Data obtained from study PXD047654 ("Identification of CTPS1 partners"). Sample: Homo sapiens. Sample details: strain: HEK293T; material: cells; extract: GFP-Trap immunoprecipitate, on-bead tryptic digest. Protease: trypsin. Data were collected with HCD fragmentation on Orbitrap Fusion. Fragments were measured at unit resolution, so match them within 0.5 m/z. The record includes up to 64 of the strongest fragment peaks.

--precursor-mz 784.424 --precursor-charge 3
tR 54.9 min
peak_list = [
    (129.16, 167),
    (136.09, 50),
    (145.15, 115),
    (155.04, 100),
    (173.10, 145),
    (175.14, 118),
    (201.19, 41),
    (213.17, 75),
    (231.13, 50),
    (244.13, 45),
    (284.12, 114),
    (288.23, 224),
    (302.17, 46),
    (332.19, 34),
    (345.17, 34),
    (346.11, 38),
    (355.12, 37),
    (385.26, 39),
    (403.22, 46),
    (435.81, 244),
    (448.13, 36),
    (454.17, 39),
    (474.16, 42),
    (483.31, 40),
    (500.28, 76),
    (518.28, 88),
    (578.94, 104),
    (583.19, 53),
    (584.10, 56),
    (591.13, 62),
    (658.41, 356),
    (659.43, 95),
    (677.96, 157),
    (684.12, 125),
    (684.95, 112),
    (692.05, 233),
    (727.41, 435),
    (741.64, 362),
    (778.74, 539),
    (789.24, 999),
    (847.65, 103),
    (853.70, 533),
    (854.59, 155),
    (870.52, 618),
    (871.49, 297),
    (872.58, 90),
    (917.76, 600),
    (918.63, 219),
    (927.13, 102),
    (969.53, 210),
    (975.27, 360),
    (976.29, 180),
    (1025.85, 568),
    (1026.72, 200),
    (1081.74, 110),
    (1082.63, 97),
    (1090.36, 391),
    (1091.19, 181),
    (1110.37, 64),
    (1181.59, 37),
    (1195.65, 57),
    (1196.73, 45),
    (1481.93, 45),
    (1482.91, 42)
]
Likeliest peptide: ATETDKEPQRLLVPDIQEIR (0.99)
Elemental formula: C101H171N29O35; Monoisotopic mass: 2350.2492 Da; Bonds covered: 13 of 19; From protein: Kinesin-like protein KIF1A (KIF1A, Q12756); Order not shown by the fragments: A1-T2, P8-R10, P14-D15, I16-E18
Labelled peaks: 145.15 -> a2+ | 155.04 -> b2-H2O+ | 173.10 -> b2+ | 175.14 -> y1+ | 284.12 -> b3-H2O+ | 288.23 -> y2+ | 302.17 -> b3+ | 385.26 -> b4-H2O+ | 403.22 -> b4+ | 435.81 -> y7++ | 500.28 -> b5-H2O+ | 518.28 -> b5+ | 578.94 -> b10++ | 658.41 -> y5+ | 659.43 -> y5+ 13C | 684.12 -> y17+++ | 692.05 -> b12++ | 727.41 -> y18+++ | 741.64 -> b13++ | 778.74 -> prec-H2O+++ | 789.24 -> y13++ | 847.65 -> b15++ | 853.70 -> y14++ | 870.52 -> y7+ | 871.49 -> y7+ 13C | 917.76 -> y15++ | 969.53 -> y8+ | 975.27 -> y16++ | 1025.85 -> y17++ | 1082.63 -> y9+ | 1090.36 -> y18++ | 1195.65 -> y10+ | 1196.73 -> y10+ 13C | 1481.93 -> b13+ | 1482.91 -> b13+ 13C